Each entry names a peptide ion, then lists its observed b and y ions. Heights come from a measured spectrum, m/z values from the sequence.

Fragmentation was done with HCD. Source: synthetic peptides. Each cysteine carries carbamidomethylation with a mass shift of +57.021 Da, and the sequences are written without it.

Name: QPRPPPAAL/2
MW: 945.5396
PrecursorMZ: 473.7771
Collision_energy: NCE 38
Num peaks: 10
132.10 100 y1
203.14 53 y2
240.14 21 b4++
288.67 10 b5++
337.19 8 b6++
382.22 26 b3
408.23 14 b8++
468.28 13 y5
744.42 52 b7
815.45 17 b8

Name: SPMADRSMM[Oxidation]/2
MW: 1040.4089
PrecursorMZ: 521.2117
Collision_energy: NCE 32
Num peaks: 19
166.05 24 y1
185.09 34 b2
297.09 3 y2
316.13 6 b3
329.65 1 b6++
373.17 2 b7++
384.13 1 y3
387.17 3 b4
429.17 1 y7++
438.69 1 b8++
477.70 51 y8++
540.23 8 y4
655.25 28 y5
658.30 3 b6
726.29 100 y6
745.33 3 b7
857.33 86 y7
876.37 7 b8
954.38 4 y8

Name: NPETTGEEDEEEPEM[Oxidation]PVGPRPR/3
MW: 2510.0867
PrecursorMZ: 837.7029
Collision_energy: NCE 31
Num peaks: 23
175.12 6 y1
212.10 100 b2
272.17 7 y2
291.68 8 y5++
341.15 77 b3
389.74 12 y7++
442.19 25 b4
463.26 7 y8++
543.24 6 b5
576.30 30 y10++
582.35 4 y5
640.82 13 y11++
705.35 10 y12++
769.87 35 y13++
778.47 5 y7
827.38 13 y14++
891.90 27 y15++
956.42 8 y16++
984.93 63 y17++
1035.46 64 y18++
1085.98 53 y19++
1150.50 35 y20++
1199.03 6 y21++

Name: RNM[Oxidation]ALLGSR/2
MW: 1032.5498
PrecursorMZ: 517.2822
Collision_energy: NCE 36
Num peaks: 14
175.12 100 y1
262.15 8 y2
271.15 11 b2
319.17 22 y3
358.20 3 b6++
432.26 16 y4
489.22 13 b4
545.34 22 y5
602.31 24 b5
616.38 48 y6
715.39 15 b6
772.41 13 b7
859.45 6 b8
877.46 11 y8

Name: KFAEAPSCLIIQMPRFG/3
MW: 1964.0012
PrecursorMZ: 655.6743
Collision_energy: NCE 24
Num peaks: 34
223.11 6 y2
238.63 2 b4++
238.63 2 y4++
304.15 4 y5++
322.67 1 b6++
347.21 1 b3
366.19 1 b7++
368.18 10 y6++
379.21 3 y3
424.73 27 y7++
446.21 9 b8++
476.26 94 y4
481.27 6 y8++
502.75 51 b9++
537.81 2 y9++
547.29 20 b5
559.29 49 b10++
607.30 69 y5
615.83 17 b11++
644.34 3 b6
679.86 12 b12++
709.87 4 y12++
731.37 5 b7
735.36 100 y6
745.38 8 b13++
745.39 8 y13++
848.44 84 y7
871.96 4 b15++
891.40 22 b8
961.53 20 y8
1004.49 48 b9
1074.61 3 y9
1117.57 36 b10
1230.66 6 b11

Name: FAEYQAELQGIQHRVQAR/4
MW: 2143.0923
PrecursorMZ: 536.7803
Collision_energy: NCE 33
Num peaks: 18
175.12 24 y1
219.11 25 b2
348.16 17 b3
383.73 5 y6++
398.23 3 y10+++
435.92 3 y11+++
447.75 16 y7++
504.30 7 y8++
511.22 3 b4
532.81 100 y9++
596.84 91 y10++
639.28 5 b5
653.38 69 y11++
710.31 7 b6
717.90 42 y12++
753.42 64 y13++
817.45 17 y14++
898.98 6 y15++

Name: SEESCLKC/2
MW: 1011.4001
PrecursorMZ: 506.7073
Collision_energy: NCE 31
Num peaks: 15
179.05 34 y1
217.08 100 b2
290.63 3 y4++
307.14 53 y2
334.15 3 y5++
346.12 14 b3
398.67 1 y6++
420.23 19 y3
433.16 3 b4
580.26 19 y4
593.19 2 b5
667.29 55 y5
706.27 1 b6
796.33 84 y6
925.38 3 y7

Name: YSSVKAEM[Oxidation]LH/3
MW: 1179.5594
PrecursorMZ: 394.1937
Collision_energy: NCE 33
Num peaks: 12
156.08 100 y1
251.10 4 b2
269.16 13 y2
372.69 16 y6++
416.20 6 y3
422.22 4 y7++
465.74 5 y8++
509.26 10 y9++
545.24 6 y4
616.28 27 y5
744.37 13 y6
843.44 1 y7

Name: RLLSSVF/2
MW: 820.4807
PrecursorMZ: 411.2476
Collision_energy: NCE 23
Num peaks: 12
166.09 91 y1
265.15 7 y2
270.19 1 b2
279.17 1 b5++
328.71 1 b6++
352.19 1 y3
383.28 3 b3
439.22 1 y4
470.31 3 b4
552.30 1 y5
557.34 46 b5
656.41 100 b6

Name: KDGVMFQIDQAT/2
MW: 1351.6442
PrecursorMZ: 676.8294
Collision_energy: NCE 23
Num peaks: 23
120.07 47 y1
191.10 35 y2
244.13 5 b2
301.15 9 b3
319.16 13 y3
400.22 24 b4
403.70 6 b7++
434.19 16 y4
460.24 4 b8++
517.75 18 b9++
531.26 34 b5
547.27 14 y5
581.78 48 b10++
617.30 100 b11++
675.33 19 y6
678.33 41 b6
806.39 32 b7
822.40 13 y7
919.47 55 b8
953.44 6 y8
1034.50 26 b9
1162.56 37 b10
1233.59 9 b11

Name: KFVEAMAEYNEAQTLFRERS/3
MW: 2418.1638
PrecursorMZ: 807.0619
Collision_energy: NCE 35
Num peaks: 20
262.15 17 y2
276.17 16 b2
375.24 17 b3
391.19 6 y3
554.30 29 y9++
575.32 10 b5
618.82 10 y10++
675.84 7 y11++
706.36 8 b6
757.37 34 y12++
821.89 19 y13++
857.41 50 y14++
906.44 8 b8
922.93 64 y15++
958.45 95 y16++
1022.97 100 y17++
1036.55 7 y8
1072.51 97 y18++
1107.59 9 y9
1146.04 77 y19++

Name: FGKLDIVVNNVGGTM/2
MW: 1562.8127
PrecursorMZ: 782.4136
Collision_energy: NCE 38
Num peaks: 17
150.06 100 y1
205.10 18 b2
251.11 66 y2
308.13 5 y3
333.19 37 b3
387.23 11 b7++
446.28 58 b4
464.22 10 y5
493.79 8 b9++
550.81 17 b10++
561.30 91 b5
600.34 4 b11++
674.39 78 b6
773.46 95 b7
872.52 47 b8
986.57 20 b9
1100.61 17 b10

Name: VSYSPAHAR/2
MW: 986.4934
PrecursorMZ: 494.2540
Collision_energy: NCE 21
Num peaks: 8
187.11 34 b2
401.20 82 y7++
437.20 22 b4
444.72 73 y8++
551.30 100 y5
638.34 62 y6
801.40 59 y7
888.43 34 y8

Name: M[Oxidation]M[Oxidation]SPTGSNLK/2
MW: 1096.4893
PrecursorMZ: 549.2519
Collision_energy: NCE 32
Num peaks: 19
147.11 11 y1
260.20 6 y2
295.08 55 b2
358.70 11 y7++
374.24 6 y3
382.11 14 b3
402.22 2 y8++
461.27 6 y4
475.73 5 y9++
479.16 1 b4
518.29 19 y5
580.21 1 b5
619.34 12 y6
637.23 1 b6
716.39 100 y7
724.26 1 b7
803.43 72 y8
838.31 3 b8
950.46 7 y9